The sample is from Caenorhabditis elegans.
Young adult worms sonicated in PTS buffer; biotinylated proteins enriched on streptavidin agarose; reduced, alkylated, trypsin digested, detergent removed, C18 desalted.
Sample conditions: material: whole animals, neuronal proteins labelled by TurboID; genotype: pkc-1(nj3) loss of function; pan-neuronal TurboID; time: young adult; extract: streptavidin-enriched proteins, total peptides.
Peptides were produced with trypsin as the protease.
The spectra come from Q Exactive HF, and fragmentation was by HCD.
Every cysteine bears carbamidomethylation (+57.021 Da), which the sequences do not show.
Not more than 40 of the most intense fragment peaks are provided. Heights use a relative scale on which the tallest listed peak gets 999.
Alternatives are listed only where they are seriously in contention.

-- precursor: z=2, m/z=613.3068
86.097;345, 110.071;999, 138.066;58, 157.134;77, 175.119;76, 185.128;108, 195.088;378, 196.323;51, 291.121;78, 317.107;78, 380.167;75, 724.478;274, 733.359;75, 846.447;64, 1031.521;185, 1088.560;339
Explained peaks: 86.097 -> immonium L/I, 110.071 -> immonium H, 157.134 -> int. AL-CO, 175.119 -> y1, 185.128 -> int. AL, 195.088 -> b2, 291.121 -> b3-H2O, 380.167 -> b4, 733.359 -> y5, 846.447 -> y6, 1031.521 -> y8, 1088.560 -> y9
Proposed peptides:
1. HGNALW[+15.9949]LNER	0.70
2. something else	0.30
Precursor neutral mass: 1224.599 Da